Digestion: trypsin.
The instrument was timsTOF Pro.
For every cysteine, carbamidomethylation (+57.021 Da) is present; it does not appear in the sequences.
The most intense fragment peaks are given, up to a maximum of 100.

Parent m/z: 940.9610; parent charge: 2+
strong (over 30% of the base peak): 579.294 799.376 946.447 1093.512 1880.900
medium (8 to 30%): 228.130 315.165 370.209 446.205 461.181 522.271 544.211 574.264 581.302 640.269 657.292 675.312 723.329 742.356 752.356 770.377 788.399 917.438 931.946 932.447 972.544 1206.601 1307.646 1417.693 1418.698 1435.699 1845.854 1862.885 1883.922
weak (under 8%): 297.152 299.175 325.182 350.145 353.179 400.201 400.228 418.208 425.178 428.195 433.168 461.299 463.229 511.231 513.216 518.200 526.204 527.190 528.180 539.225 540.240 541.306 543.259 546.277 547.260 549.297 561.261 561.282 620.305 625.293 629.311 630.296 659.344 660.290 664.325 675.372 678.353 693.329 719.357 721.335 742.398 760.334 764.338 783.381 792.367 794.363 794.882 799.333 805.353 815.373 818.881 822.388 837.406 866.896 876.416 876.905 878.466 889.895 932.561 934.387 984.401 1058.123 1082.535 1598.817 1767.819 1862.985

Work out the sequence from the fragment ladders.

Precursor neutral mass is 1879.907 Da (m/z 940.9610, charge state 2+).

y ladder (C-terminus first), start = water + proton (19.018):
y ion 522.271: +503.253 = an unread stretch
y ion 579.294: +57.023 = G
y ion 742.356: +163.062 = Y
y ion 799.376: +57.020 = G
y ion 946.447: +147.071 = F
y ion 1093.512: +147.065 = F
y ion 1206.601: +113.089 = L/I
y ion 1307.646: +101.045 = T
y ion 1435.699: +128.053 = Q
y ion 1767.819: +332.120 = an unread stretch
Beyond the last y ion, up to the whole peptide (MH+): 113.10 = L/I

b ions in order from the N-terminus, measured from a proton (1.007):
b ion 315.165: +314.158 = maybe K + W, or Q + W; order not shown
b ion 446.205: +131.040 = M
b ion 574.264: +128.059 = Q
b ion 675.312: +101.048 = T
b ion 788.399: +113.087 = L/I
b ion 1082.535: +294.136 = a gap consistent with F + F

b 315.165 plus y 1767.819 differs from the neutral mass plus two protons by 201.06 = maybe N + S; order not shown

Reading, N- to C-terminus: L[gap 201.06]MQTLFFGYG[gap 503.253] (unresolved stretches are given as masses). Read L as L or I.

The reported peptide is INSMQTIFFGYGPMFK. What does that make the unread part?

201.06 Da is NS, whose residues add up to 201.075.
503.253 Da is PMFK, whose residues add up to 503.257.
The whole peptide comes to 1879.900 Da, against 1879.907 measured.

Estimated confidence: very high
Peak annotations: 522.271 y4; 579.294 y5; 742.356 y6; 799.376 y7; 946.447 y8; 1093.512 y9; 547.260 y9++; 1206.601 y10; 1307.646 y11; 1435.699 y12; 1767.819 y15; 315.165 b3; 446.205 b4; 574.264 b5; 675.312 b6; 788.399 b7; 1082.535 b9; 1417.693 y12-H2O; 1418.698 y12-NH3; 818.881 y14-NH3++; 297.152 b3-H2O; 428.195 b4-H2O; 657.292 b6-H2O; 770.377 b7-H2O; 418.208 a4; 931.946 precursor-H2O++; 932.447 precursor-NH3++; 1880.900 precursor; 425.178 internal FGYG; 461.181 internal NSMQ